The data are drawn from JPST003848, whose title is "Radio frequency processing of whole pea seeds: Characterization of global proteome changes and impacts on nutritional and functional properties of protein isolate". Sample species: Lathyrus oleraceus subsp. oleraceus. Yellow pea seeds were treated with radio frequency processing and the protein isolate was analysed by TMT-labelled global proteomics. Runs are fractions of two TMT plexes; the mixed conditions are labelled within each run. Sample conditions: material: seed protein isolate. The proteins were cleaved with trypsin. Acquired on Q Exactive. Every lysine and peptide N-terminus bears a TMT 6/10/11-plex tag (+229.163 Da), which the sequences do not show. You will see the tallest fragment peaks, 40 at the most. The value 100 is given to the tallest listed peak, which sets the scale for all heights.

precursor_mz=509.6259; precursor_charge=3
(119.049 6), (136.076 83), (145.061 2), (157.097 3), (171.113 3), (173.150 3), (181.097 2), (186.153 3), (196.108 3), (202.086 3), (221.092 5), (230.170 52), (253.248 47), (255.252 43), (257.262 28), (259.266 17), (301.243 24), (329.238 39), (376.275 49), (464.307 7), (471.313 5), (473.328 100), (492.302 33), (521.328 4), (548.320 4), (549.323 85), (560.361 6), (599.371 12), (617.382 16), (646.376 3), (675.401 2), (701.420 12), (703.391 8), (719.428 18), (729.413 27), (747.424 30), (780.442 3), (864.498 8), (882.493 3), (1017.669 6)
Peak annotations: 136.076 [immonium Y] | 145.061 [internal GS] | 221.092 [internal YG] | 230.170 [cleaved tag] | 301.243 [a1] | 329.238 [b1] | 376.275 [y1] | 464.307 [a2] | 473.328 [y2] | 492.302 [b2] | 521.328 [a3] | 549.323 [b3] | 560.361 [y3] | 599.371 [y4-H2O] | 617.382 [y4] | 646.376 [b4] | 719.428 [a5] | 729.413 [b5-H2O] | 747.424 [b5] | 780.442 [y5]
Interpretation: VYGPTYGSPK, probability 99%
Formula: C66[13C]8H113N13[15N]2O19; Precursor error: +0.8 ppm; Matched intensity: 74%; Backbone bonds with an ion: 9 of 9; Protein's organism: Pisum sativum; Measured neutral mass: 1525.856 Da; Stretches of unproven order: none